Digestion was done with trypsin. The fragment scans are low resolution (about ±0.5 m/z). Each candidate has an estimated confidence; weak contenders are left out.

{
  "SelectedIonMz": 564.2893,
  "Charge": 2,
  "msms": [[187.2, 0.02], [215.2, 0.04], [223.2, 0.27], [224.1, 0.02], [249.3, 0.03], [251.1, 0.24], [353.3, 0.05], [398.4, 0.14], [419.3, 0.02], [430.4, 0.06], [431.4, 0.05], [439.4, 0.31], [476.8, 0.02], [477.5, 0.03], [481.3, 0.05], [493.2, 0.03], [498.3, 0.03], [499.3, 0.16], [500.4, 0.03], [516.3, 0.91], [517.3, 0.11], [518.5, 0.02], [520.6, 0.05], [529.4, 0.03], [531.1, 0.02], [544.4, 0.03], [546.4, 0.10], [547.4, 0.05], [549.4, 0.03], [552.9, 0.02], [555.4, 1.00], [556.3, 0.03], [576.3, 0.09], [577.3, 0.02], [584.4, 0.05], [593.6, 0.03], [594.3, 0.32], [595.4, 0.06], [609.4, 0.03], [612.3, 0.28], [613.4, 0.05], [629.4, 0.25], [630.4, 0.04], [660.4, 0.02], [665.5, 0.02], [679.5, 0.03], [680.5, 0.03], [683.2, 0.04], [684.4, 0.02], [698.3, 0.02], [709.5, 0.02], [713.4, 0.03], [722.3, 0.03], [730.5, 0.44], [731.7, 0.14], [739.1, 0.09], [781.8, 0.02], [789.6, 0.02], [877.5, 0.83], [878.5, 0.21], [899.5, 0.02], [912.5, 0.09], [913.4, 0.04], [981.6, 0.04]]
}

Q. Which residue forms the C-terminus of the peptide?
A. Lysine (K)

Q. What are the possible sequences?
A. SYFTLPSGQK
ID confidence: 0.99

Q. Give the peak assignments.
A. 419.3: y4, 516.3: y5, 629.4: y6, 730.5: y7, 877.5: y8, 439.4: y8 2+, 251.1: b2, 398.4: b3, 499.3: b4, 612.3: b5, 981.6: b9, 498.3: y5-H2O, 713.4: y7-NH3, 481.3: b4-H2O, 594.3: b5-H2O, 223.2: a2, 555.4: precursor-H2O 2+, 500.4: b4 isotope, 517.3: y5 isotope, 595.4: b5-H2O isotope, 613.4: b5 isotope, 630.4: y6 isotope, 878.5: y8 isotope

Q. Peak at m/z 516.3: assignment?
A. The ion observed at m/z 516.3 is y5. It represents the last 5 residues (PSGQK), charge 1+.

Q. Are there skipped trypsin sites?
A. Missed sites: 0.

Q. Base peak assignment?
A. The peak at m/z 555.4 comes from precursor-H2O 2+, that is, the whole peptide after loss of water.

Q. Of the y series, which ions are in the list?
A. y4, y5, y6, y7 and y8.